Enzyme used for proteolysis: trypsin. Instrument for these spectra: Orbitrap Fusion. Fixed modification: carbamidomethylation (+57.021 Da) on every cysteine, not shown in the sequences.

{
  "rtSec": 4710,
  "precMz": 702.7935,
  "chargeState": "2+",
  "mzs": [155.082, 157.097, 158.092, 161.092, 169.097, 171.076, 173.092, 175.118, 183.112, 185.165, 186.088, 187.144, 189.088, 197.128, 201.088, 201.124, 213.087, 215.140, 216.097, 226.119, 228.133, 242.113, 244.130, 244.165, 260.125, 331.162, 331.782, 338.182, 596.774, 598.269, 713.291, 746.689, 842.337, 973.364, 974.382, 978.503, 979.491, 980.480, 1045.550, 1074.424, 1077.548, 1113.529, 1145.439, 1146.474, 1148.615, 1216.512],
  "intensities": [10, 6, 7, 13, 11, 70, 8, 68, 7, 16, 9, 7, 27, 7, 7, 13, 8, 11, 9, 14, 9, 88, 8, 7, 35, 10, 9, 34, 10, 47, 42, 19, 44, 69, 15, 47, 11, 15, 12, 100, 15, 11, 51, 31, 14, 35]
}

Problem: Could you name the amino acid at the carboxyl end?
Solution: Arginine, i.e. R.

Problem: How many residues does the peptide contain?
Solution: Residues: 12.

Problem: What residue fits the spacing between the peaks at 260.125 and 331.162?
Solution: The gap equals 71.037 and corresponds to alanine (A), which has a residue mass of 71.037.

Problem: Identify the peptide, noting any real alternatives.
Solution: STAATMEDMYER, probability 0.99

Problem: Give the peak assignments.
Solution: y8 1074.424, b3-H2O 242.113, b2-H2O 171.076, y7 973.364, y1 175.118, y9 1145.439, y4 598.269, y6 842.337, y5 713.291, b3 260.125, y10 1216.512, b2 189.088, int(TAA-H2O) 226.119, a2 161.092, b4 331.162, int(TA-H2O) 155.082, int(TAA) 244.130, int(TA) 173.092, y1-NH3 158.092

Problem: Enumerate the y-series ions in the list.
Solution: y1, y4, y5, y6, y7, y8, y9 and y10.

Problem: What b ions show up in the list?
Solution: b2, b3 and b4.

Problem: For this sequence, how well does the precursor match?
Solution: The error is +1.9 ppm, given a calculated m/z of 702.7921.

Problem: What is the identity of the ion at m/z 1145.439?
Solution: m/z 1145.439 is y9: the last 9 residues (ATMEDMYER), charge 1+.